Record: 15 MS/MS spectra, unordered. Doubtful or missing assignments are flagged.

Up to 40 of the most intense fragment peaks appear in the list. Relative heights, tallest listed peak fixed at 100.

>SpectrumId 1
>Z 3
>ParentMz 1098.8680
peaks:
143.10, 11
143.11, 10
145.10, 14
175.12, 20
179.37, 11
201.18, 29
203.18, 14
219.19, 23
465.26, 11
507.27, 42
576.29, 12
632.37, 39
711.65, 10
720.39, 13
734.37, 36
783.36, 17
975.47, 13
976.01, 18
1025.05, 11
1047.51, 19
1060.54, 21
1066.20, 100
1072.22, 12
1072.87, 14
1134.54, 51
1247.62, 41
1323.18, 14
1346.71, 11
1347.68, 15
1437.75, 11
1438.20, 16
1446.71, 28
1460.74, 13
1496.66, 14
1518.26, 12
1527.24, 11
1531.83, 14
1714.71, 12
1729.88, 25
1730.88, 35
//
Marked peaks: y1 = 175.12; b2 = 507.27; b3-98 = 576.29; y6 = 632.37; b8-98^2 = 734.37; b8^2 = 783.36; y10 = 1047.51; precursor-98^3 = 1066.20; y11 = 1134.54; y12 = 1247.62; y13 = 1346.71; y14 = 1460.74; y17 = 1729.88; y17 13C = 1730.88
Best hit: [iTRAQ8plex]-SDS[Phospho]ESENK[iTRAQ8plex]PTANVISGNEDSASLVR [70%]; else [iTRAQ8plex]-SDSES[Phospho]ENK[iTRAQ8plex]PTANVISGNEDSASLVR [15%]
Positional isomers that this scan does not fully resolve.
Protein: HSF-type DNA-binding domain-containing protein (PTTT1_LOCUS31427, A0A8J9T8X4)

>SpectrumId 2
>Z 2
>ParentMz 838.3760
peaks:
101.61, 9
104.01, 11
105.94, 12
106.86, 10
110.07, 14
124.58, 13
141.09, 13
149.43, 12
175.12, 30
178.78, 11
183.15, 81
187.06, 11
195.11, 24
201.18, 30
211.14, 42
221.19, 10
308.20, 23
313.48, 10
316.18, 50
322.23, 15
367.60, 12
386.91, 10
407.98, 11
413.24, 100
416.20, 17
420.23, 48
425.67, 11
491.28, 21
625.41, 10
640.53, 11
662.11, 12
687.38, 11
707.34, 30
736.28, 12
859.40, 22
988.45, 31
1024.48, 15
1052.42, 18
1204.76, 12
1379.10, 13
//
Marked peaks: internal-LPP = 308.20; y3 = 316.18; y4 = 413.24; b1 = 420.23; b2 = 491.28; b4 = 707.34
Best hit: [iTRAQ8plex]-DATDS[Phospho]M[Oxidation]ELPPIS [90%]
Share of listed intensity explained: 32% | Protein: endo-1,4-beta-xylanase (PTTT1_LOCUS48066, A0A8J9XC23)

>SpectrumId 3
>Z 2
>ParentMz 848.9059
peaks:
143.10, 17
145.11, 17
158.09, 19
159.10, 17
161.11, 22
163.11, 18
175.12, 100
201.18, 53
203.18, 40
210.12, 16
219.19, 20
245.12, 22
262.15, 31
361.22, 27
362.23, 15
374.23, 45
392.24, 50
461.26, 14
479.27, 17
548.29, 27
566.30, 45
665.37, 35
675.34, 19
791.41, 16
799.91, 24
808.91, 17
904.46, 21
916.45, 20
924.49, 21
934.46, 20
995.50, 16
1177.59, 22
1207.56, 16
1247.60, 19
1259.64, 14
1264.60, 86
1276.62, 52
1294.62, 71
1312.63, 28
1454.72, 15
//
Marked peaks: y1-17 = 158.09; y1 = 175.12; y2-17 = 245.12; y2 = 262.15; y3 = 361.22; b1 = 392.24; b2-18 = 461.26; b2 = 479.27; b3 = 566.30; b4 = 665.37; y7-98 = 675.34; b7 = 924.49; y10-98 = 934.46
Best hit: [iTRAQ8plex]-SSSVTSAASSS[Phospho]VSR [40%]; else [iTRAQ8plex]-SSSVTSAAS[Phospho]SSVSR [25%]; else [iTRAQ8plex]-SSSVTSAASS[Phospho]SVSR [25%]
Positional isomers that this scan does not fully resolve.
Protein: Conserved oligomeric Golgi complex subunit 1 (PHATRDRAFT_47184, B7G2S4)

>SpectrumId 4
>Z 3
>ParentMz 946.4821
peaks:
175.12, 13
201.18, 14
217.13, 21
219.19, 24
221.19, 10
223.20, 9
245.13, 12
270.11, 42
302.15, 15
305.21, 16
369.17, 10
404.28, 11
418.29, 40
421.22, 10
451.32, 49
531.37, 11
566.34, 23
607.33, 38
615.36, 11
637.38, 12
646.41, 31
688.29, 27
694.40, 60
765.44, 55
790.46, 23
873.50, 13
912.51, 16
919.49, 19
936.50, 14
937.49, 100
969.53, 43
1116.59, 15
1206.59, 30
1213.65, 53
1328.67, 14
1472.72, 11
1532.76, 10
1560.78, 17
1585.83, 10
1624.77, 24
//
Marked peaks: internal-PF-28 = 217.13; internal-PF = 245.13; internal-PGD = 270.11; internal-PFG = 302.15; tag ion = 305.21; internal-PGDV = 369.17; b1 = 418.29; y1 = 451.32; b2 = 531.37; y2 = 566.34; y9^2 = 607.33; y3 = 637.38; b3 = 646.41; y4 = 694.40; y5 = 765.44; b5 = 790.46; b6-64 = 873.50; y6 = 912.51; b6-18 = 919.49; b6 = 937.49; y7 = 969.53; y8 = 1116.59; b9 = 1206.59; y9 = 1213.65; y10 = 1328.67; y12 = 1532.76; b13-64 = 1560.78; b13 = 1624.77
Best hit: [iTRAQ8plex]-LLDGSM[Oxidation]PGDVGFDPFGFAGADK[iTRAQ8plex] [99%]
Share of listed intensity explained: 83% | Protein: Protein fucoxanthin chlorophyll a/c protein (Lhcr8, B7FQS0)

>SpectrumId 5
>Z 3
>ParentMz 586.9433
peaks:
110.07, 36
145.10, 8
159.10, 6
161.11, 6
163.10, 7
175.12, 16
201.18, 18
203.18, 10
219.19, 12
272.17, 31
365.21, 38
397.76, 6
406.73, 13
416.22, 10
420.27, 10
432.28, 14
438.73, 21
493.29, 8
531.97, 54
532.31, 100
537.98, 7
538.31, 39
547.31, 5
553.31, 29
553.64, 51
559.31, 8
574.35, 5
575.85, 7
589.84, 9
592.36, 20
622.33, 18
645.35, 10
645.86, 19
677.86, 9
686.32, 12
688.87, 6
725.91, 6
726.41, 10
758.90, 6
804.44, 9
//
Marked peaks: imm H = 110.07; y1 = 175.12; y2 = 272.17; b4^2 = 365.21; b5^2 = 438.73; b2 = 493.29; b3-18 = 574.35; b3 = 592.36; y6-98 = 686.32
Best hit: [iTRAQ8plex]-STVHM[Oxidation]VPTM[Oxidation]S[Phospho]PR [70%]; else [iTRAQ8plex]-STVHM[Oxidation]VPT[Phospho]M[Oxidation]SPR [30%]
Positional isomers that this scan does not fully resolve.
Protein: Uncharacterized protein (PHATRDRAFT_48068, B7G5W0)

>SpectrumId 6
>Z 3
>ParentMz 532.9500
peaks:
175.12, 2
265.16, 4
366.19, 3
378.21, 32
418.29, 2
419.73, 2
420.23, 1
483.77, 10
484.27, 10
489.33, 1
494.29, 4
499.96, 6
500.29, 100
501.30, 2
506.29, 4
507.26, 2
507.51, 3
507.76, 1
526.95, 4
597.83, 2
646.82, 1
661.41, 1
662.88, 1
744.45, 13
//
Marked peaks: y1 = 175.12; y4^2 = 265.16; y6^2 = 378.21; b1 = 418.29; y7-98^2 = 419.73; b2 = 489.33; precursor-98^3 = 500.29; precursor-18^3 = 526.95; b4 = 661.41; b10-98^2 = 662.88; b5-98 = 744.45
Best hit: [iTRAQ8plex]-LATAT[Phospho]PEPTRR [99%]
Share of listed intensity explained: 77% | Protein: Borealin N-terminal domain-containing protein (PHATRDRAFT_46380, B7G111)

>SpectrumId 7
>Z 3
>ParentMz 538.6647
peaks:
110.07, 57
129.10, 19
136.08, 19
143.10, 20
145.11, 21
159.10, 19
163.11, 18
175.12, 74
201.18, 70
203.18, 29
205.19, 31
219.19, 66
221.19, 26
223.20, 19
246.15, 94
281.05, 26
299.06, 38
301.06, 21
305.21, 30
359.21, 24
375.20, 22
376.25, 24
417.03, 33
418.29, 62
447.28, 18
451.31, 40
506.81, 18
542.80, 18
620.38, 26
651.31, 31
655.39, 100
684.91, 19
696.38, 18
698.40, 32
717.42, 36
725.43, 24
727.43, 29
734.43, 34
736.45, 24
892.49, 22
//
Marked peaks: y1 = 175.12; y2 = 246.15; y3 = 375.20; b1 = 418.29; b5^2 = 620.38; y5 = 651.31; b6^2 = 684.91
Best hit: [iTRAQ8plex]-LLK[iTRAQ8plex]FEEAR [99%]
Share of listed intensity explained: 24% | Protein: SAP domain-containing protein (PTTT1_LOCUS52711, A0A8J9TG43)

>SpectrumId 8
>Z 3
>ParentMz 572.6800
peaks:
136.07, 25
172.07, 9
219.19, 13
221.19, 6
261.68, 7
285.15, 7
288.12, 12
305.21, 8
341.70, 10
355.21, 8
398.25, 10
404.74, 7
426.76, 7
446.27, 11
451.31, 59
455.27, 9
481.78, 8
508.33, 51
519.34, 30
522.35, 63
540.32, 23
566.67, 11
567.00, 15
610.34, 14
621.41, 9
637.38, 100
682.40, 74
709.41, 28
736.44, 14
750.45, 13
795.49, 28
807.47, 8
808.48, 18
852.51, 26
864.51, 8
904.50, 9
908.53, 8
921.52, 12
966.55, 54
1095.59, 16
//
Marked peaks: imm Y = 136.07; internal-GN = 172.07; y2^2 = 261.68; internal-LGN = 285.15; tag ion = 305.21; y1 = 451.31; b2 = 519.34; y2 = 522.35; precursor-18^3 = 566.67; precursor-17^3 = 567.00; y3 = 637.38; b3 = 682.40; y4 = 750.45; b4 = 795.49; b5 = 852.51; y5 = 864.51; y6-17 = 904.50; y6 = 921.52; b6 = 966.55
Best hit: [iTRAQ8plex]-TLYLGNLDAK[iTRAQ8plex] [90%]
Share of listed intensity explained: 66% | Protein: GDP-mannose 4,6-dehydratase (PTTT1_LOCUS26943, A0A8J9T515)

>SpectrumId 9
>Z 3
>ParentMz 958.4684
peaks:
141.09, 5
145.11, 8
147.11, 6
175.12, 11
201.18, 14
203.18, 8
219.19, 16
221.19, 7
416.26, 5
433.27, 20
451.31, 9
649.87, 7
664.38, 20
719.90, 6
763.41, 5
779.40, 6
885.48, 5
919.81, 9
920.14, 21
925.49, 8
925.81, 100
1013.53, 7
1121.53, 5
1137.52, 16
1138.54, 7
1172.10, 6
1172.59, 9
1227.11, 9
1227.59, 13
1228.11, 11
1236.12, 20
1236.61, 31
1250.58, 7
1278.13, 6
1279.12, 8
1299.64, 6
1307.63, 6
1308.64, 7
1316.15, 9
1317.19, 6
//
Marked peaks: y1 = 175.12; y4 = 416.26; b1 = 433.27; y9^2 = 649.87; y6 = 664.38; y11-98^2 = 719.90; y12-98^2 = 763.41; y7 = 779.40; precursor-98^3 = 925.81; y16-98^2 = 1013.53; b7 = 1137.52
Best hit: [iTRAQ8plex]-QTSEEEELSAS[Phospho]SK[iTRAQ8plex]DFTGLAR [65%]; else [iTRAQ8plex]-QTSEEEELS[Phospho]ASSK[iTRAQ8plex]DFTGLAR [25%]; else [iTRAQ8plex]-QTSEEEELSASS[Phospho]K[iTRAQ8plex]DFTGLAR [10%]
Positional isomers that this scan does not fully resolve.
Protein: Uncharacterized protein (PHATR_46709, B5Y3J3)

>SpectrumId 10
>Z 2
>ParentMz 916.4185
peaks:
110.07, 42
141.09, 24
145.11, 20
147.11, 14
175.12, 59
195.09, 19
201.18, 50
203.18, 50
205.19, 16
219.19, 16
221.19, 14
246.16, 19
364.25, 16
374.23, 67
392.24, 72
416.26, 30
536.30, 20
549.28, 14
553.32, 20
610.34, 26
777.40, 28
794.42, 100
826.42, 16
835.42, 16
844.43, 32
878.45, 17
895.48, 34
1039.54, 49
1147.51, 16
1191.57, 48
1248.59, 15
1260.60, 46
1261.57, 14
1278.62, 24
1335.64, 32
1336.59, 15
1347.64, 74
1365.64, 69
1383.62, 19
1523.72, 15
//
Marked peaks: imm H = 110.07; y1 = 175.12; internal-GH = 195.09; y2 = 246.16; a1 = 364.25; b1 = 392.24; y4 = 416.26; y5-17 = 536.30; y5 = 553.32; y6 = 610.34; y8-17 = 777.40; y8 = 794.42; y9-17 = 878.45; y9 = 895.48; y11 = 1039.54
Best hit: [iTRAQ8plex]-SSS[Phospho]M[Oxidation]GSTPSGHGIAR [40%]; else [iTRAQ8plex]-SS[Phospho]SM[Oxidation]GSTPSGHGIAR [35%]; else [iTRAQ8plex]-S[Phospho]SSM[Oxidation]GSTPSGHGIAR [15%]
Positional isomers that this scan does not fully resolve.
Protein: Ankyrin repeat protein (PHATRDRAFT_42720, B7FPA9)

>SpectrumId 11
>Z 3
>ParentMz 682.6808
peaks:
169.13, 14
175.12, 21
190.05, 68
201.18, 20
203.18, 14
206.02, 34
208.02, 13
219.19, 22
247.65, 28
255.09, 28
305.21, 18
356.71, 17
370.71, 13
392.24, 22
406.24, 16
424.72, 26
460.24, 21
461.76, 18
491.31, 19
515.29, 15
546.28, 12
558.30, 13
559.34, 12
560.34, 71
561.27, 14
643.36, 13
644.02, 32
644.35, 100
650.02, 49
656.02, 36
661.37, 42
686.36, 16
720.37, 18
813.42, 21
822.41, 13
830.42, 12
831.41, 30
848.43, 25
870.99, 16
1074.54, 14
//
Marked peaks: y1 = 175.12; y3^2 = 247.65; b1 = 392.24; y7^2 = 424.72; y8^2 = 460.24; b2 = 491.31; y10^2 = 546.28; y12^2 = 644.35; precursor-98^3 = 650.02; b4-98 = 661.37; y13-17^2 = 686.36; y7-18 = 830.42; y7-17 = 831.41; y7 = 848.43; y10-17 = 1074.54
Best hit: [iTRAQ8plex]-SVS[Phospho]TPVTAAPAADRYR [55%]; else [iTRAQ8plex]-SVST[Phospho]PVTAAPAADRYR [45%]
Positional isomers that this scan does not fully resolve.
Protein: Ubiquilin (PHATRDRAFT_44323, B7FTQ2)

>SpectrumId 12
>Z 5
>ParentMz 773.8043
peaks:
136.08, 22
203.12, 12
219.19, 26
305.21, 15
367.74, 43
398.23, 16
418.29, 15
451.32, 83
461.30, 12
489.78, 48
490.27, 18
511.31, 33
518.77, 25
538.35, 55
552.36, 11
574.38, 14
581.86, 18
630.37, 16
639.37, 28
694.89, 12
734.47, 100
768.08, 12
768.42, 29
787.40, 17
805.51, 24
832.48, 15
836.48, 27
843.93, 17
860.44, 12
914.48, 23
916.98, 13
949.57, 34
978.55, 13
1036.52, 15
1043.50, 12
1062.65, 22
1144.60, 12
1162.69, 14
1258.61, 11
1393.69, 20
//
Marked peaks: imm Y = 136.08; tag ion = 305.21; y4^2 = 367.74; y1 = 451.32; b2 = 461.30; y2 = 538.35; b3 = 574.38; y8^2 = 581.86; y4 = 734.47; y5 = 805.51; b6 = 832.48; b8 = 1036.52; y8 = 1162.69; b11 = 1393.69
Best hit: [iTRAQ8plex]-GVLGSNM[Oxidation]GLEDPTLLSNDFAYSTPFIAPVSK[iTRAQ8plex] [90%]
Share of listed intensity explained: 47% | Protein: Uncharacterized protein (PHATRDRAFT_44924, B7FW47)

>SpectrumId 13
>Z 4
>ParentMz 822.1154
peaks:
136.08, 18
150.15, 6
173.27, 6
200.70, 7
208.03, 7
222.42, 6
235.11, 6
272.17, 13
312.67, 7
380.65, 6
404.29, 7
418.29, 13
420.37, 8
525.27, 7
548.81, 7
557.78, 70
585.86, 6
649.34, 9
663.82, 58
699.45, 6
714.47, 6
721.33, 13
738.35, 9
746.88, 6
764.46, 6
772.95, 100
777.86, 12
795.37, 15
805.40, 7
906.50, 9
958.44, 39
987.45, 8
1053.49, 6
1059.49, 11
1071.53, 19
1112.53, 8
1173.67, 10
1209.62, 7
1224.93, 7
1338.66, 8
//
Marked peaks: imm Y = 136.08; internal-SF = 235.11; y2 = 272.17; y10^2 = 557.78; y12^2 = 663.82; y13^2 = 721.33; b5 = 738.35; b6 = 795.37; b7 = 958.44; b8 = 1071.53
Best hit: [iTRAQ8plex]-SGSSDGYLGSDSFS[Phospho]LDPDPSTGTERNPR [35%]; else [iTRAQ8plex]-SGSSDGYLGS[Phospho]DSFSLDPDPSTGTERNPR [30%]; else [iTRAQ8plex]-SGSSDGYLGSDS[Phospho]FSLDPDPSTGTERNPR [25%]
Positional isomers that this scan does not fully resolve.
Protein: Uncharacterized protein (PTTT1_LOCUS4424, A0A8J9RZS9)

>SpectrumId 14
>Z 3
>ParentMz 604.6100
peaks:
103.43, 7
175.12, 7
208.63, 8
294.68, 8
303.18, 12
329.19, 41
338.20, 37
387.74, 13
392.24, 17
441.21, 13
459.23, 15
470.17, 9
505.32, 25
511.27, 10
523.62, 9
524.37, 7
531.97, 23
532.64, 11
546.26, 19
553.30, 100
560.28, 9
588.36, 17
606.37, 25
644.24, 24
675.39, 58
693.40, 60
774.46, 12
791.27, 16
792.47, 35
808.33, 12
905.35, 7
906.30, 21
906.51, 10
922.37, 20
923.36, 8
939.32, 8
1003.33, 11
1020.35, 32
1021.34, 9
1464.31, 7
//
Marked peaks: y1 = 175.12; y2 = 303.18; b1 = 392.24; y3 = 470.17; b2 = 505.32; y5-98 = 546.26; b3-18 = 588.36; b3 = 606.37; y5 = 644.24; b4-18 = 675.39; b4 = 693.40; b5-18 = 774.46; y6 = 791.27; b5 = 792.47; y7-98 = 808.33; y7 = 906.30; b6 = 906.51; y8-98 = 922.37; y8-17 = 1003.33; y8 = 1020.35
Best hit: [iTRAQ8plex]-SLTSVNDM[Oxidation]SSS[Phospho]QR [95%]
Share of listed intensity explained: 56% | Protein: Uncharacterized protein (PTTT1_LOCUS7599, A0A8J9SFL5)

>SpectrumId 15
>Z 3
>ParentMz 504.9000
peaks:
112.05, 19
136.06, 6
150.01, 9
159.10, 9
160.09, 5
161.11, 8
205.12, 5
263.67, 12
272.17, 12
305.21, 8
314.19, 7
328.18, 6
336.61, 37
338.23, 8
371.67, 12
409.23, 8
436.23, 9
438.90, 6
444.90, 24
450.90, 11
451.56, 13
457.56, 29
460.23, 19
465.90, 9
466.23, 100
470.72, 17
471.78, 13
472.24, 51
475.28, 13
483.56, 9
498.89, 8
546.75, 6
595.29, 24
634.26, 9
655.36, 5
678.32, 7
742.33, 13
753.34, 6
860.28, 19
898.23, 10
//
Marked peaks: y3^2 = 205.12; y2 = 272.17; tag ion = 305.21; y6^2 = 371.67; y3 = 409.23; y8^2 = 470.72; precursor-98^3 = 472.24; b2-98 = 475.28; precursor-64^3 = 483.56; precursor-18^3 = 498.89; y5 = 595.29; y6 = 742.33; b4-18 = 753.34
Best hit: [iTRAQ8plex]-TS[Phospho]PTM[Oxidation]GEHPR [80%]; else [iTRAQ8plex]-T[Phospho]SPTM[Oxidation]GEHPR [15%]
Positional isomers that this scan does not fully resolve.
Protein: Major facilitator superfamily (MFS) profile domain-containing protein (PHATRDRAFT_49540, B7GAY6)

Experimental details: Sample source (organism): Phaeodactylum tricornutum. Cleaved with trypsin. The mass spectrometer used for acquisition was LTQ Orbitrap Velos.